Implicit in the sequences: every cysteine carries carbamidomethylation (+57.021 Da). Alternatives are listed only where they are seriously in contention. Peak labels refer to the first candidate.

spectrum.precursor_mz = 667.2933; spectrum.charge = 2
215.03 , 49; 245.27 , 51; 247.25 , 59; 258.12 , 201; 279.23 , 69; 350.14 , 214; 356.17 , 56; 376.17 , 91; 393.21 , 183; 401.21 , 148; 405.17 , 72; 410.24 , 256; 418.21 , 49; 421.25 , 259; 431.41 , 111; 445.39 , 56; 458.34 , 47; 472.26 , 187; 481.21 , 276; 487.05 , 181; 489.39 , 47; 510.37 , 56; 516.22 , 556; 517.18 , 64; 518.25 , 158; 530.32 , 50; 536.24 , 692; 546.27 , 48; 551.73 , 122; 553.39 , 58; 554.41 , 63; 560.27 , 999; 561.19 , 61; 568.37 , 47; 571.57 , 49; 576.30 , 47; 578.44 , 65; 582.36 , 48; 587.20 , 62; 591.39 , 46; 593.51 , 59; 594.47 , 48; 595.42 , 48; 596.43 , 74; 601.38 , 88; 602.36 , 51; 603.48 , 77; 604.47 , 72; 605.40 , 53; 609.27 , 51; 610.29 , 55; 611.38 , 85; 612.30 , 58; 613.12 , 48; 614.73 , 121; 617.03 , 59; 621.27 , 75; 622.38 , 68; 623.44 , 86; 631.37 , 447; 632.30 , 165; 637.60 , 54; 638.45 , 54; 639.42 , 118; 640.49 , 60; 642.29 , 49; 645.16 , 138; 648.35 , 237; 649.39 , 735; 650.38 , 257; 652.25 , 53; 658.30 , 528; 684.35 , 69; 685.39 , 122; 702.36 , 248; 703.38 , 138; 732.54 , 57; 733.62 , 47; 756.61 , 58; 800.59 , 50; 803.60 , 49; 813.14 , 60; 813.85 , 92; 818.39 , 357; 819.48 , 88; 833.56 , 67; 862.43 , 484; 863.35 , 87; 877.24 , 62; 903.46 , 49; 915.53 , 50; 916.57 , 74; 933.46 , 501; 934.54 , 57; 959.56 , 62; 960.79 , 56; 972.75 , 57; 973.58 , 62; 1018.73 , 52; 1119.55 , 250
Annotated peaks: 516.22: y4; 631.37: y5; 702.36: y6; 862.43: y7; 933.46: y8; 1119.55: y9; 560.27: y9^2; 472.26: b4; 703.38: b6; 818.39: b7; 684.35: y6-18; 685.39: b6-18; 401.21: b3 or y3-18; 658.30: precursor-18^2; 517.18: y4 iso1; 819.48: b7 iso1; 863.35: y7 iso1; 934.54: y8 iso1
Proposed peptide: TLWACADPEDR, 99%
Mods: only the fixed ones | Theoretical neutral mass: 1332.5769 Da | From protein: Lipoprotein (MXAN_0822, Q1DE38) | Protein positions: 82-92 | Organism: Myxococcus xanthus

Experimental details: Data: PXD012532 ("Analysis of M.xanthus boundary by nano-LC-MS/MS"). In terms of species, the sample is from Myxococcus xanthus DK 1622. Recorded for this sample: strain: DK1622; material: colony cells from interaction zone; medium: CTT agar (1.5%); pairing: wild type with wild type (non-boundary); genotype: wild type. Digestion protease: trypsin. MS instrument: LTQ Orbitrap Velos | fragmentation: CID. Fragment m/z values are accurate only to about 0.5.